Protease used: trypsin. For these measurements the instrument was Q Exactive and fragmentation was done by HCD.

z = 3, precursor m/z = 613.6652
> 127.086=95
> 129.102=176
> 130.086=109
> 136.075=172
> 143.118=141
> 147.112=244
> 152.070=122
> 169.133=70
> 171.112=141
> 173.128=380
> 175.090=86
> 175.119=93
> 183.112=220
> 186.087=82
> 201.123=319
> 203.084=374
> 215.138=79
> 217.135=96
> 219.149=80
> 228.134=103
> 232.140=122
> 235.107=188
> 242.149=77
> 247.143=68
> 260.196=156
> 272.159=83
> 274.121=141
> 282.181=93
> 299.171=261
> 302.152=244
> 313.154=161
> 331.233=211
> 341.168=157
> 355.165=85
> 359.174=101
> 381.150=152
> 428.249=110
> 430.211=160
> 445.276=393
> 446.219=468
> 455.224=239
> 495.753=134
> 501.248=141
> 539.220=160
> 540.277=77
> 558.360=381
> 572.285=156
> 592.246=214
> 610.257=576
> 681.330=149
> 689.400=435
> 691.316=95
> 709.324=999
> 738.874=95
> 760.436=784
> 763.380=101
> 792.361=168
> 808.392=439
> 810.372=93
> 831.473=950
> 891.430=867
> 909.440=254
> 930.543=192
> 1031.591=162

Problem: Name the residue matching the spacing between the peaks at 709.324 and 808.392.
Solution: Delta = 99.068; match: valine (V) (residue mass 99.068).

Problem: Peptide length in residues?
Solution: The peptide has 18 residues.

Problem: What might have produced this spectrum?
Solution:
* DQHGTAVVTVAAMINALK - 99%

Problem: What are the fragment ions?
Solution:
129.102,y1-H2O
130.086,y1-NH3
143.118,int. AV-CO
147.112,y1
171.112,int. AV
173.128,int. VT-CO
175.090,int. AM-CO
183.112,int. VT-H2O
186.087,int. NA
201.123,int. VT
203.084,int. AM
228.134,int. IN
242.149,int. VAA
260.196,y2
272.159,int. TAV
274.121,int. AAM
299.171,int. INA
331.233,y3
355.165,b7^2+
359.174,int. MIN
381.150,b3
428.249,y4-NH3
430.211,int. AMIN
445.276,y4
446.219,b9-H2O^2+
455.224,b9^2+
495.753,b10-H2O^2+
539.220,b5
540.277,b11^2+
558.360,y5
592.246,b6-H2O
610.257,b6
681.330,a7
689.400,y6
691.316,b7-H2O
709.324,b7
760.436,y7
808.392,b8
831.473,y8
891.430,b9-H2O
909.440,b9
930.543,y9
1031.591,y10

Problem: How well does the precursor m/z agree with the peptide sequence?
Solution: The expected m/z is 613.6646, making the error +1.0 ppm.